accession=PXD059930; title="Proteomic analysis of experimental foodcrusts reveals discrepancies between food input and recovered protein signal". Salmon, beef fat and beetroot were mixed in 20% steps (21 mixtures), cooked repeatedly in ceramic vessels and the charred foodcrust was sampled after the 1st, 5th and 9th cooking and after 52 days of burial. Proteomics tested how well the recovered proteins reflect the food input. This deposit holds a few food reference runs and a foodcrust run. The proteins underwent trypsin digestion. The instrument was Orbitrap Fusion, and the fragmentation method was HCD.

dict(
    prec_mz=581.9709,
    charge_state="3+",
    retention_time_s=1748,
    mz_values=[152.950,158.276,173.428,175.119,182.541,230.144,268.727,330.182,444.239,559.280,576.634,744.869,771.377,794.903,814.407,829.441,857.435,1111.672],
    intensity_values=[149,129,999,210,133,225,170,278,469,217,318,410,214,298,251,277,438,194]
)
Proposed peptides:
1. VRELETEVEAEQRR	probable, 90%
Mods: none; Chemical formula: C71H122N24O27; Mass error: -0.1 ppm; Share of listed intensity explained: 56%; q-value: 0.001; Order taken from the database: V1-R2, E3-E5, T6-E7, V8-E9, A10-E11, Q12-R13
Peaks accounted for: 175.119 = y1, 230.144 = y3^2+, 330.182 = y5^2+, 444.239 = y7^2+, 559.280 = y9^2+, 744.869 = y12^2+, 771.377 = y6-NH3, 814.407 = y13-NH3^2+, 829.441 = a7, 857.435 = b7